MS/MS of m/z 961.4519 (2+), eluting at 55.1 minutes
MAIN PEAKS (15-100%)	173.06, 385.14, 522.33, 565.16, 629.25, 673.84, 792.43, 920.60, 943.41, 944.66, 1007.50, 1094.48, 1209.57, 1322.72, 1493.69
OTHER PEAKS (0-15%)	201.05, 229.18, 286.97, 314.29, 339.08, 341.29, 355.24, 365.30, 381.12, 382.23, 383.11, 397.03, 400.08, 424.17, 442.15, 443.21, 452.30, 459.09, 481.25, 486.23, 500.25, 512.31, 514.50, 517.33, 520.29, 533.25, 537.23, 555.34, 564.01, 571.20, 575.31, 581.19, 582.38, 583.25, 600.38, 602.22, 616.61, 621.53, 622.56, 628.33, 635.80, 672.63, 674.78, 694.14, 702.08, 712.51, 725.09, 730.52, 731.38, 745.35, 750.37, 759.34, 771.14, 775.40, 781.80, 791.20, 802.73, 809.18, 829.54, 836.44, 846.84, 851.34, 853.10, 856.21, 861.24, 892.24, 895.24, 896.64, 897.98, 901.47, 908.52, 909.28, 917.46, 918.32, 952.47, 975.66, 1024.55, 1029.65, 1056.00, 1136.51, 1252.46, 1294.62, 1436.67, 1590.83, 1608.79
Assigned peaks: 385.14: y3 +SLR(+10.01); 500.25: y4 +D; 629.25: y5 +E; 792.43: y6 +Y; 920.60: y7 +Q; 1007.50: y8 +S; 1094.48: y9 +S; 1209.57: y10 +D; 1322.72: y11 +I; 1436.67: y12 +N; 1493.69: y13 +G; 1608.79: y14 +D; 201.05: b2 +SL; 314.29: b3 +L; 486.23: b5 +DG; 600.38: b6 +N; 775.40: y6-NH3; 583.25: b6-NH3; 173.06: a2; 952.47: prec-H2O(2+)
Possible identities:
1. SLLDGNIDSSQYEDSLR(+10.01) [confident]
Modified residues: a heavy SILAC label on R17 | Mass error: -2.5 ppm | Share of listed intensity explained: 35% | Bonds covered: 13 of 16 | Protein: Paired amphipathic helix protein Sin3a (SIN3A, Q96ST3) | Location: 968-984 | Protein's organism: Homo sapiens | Measured neutral mass: 1920.889 Da

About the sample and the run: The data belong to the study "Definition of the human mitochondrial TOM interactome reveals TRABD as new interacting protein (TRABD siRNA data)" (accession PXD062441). Sampled organism(s): Homo sapiens. Sample details: strain: HEK293 Flp-In T-REx; material: whole cell lysate; medium: SILAC DMEM high glucose with 10% dialyzed FBS; time: 72 h after siRNA transfection; silac mix: TRABD siRNA versus non-targeting siRNA. Digestion enzyme: trypsin. Instrument: Orbitrap Ascend, HCD. Fragment tolerance: 0.5 m/z.